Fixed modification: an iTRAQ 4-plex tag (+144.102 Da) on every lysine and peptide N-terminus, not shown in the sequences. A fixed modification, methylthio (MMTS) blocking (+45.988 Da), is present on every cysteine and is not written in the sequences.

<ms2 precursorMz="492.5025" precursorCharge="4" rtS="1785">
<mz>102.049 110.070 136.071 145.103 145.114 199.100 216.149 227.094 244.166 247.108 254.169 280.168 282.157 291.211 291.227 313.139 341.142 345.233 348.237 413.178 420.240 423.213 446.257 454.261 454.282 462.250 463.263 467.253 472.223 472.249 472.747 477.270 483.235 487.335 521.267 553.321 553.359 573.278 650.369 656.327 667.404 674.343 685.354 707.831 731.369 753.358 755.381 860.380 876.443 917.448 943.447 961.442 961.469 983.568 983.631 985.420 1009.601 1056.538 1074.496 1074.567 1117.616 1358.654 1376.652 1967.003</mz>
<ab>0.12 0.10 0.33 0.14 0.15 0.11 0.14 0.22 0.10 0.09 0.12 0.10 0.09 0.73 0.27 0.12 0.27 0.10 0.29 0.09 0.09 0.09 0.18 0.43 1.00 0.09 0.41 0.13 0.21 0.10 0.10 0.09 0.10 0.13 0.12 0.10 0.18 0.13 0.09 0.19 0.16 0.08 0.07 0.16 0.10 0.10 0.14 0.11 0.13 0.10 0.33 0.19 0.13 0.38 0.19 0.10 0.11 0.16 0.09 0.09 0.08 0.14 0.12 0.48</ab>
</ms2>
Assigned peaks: {"y(1)": 291.211, "y(2)": 454.282, "b(4)": 674.343, "b(5)": 731.369, "b(7)": 961.442, "b(11)++": 707.831, "y(4)-NH3": 650.369, "y(6)-NH3": 876.443, "b(4)-H2O": 656.327, "b(7)-H2O": 943.447, "b(7)-H2O++": 472.223, "b(8)-H2O": 1056.538, "a(1)": 254.169, "p": 1967.003, "imm(H)": 110.070}
Candidates:
1) HYQTGETLPENVYK [90%]
Chemical formula: C83[13C]6H135N21[15N]2O27
Monoisotopic mass: 1966.0040 Da
Explained intensity: 36%
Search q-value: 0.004

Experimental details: Sample source (organism): Arabidopsis thaliana. Experimental condition: material: root; fraction: SCX fraction 48. The digesting enzyme was trypsin. MS used: TripleTOF 5600.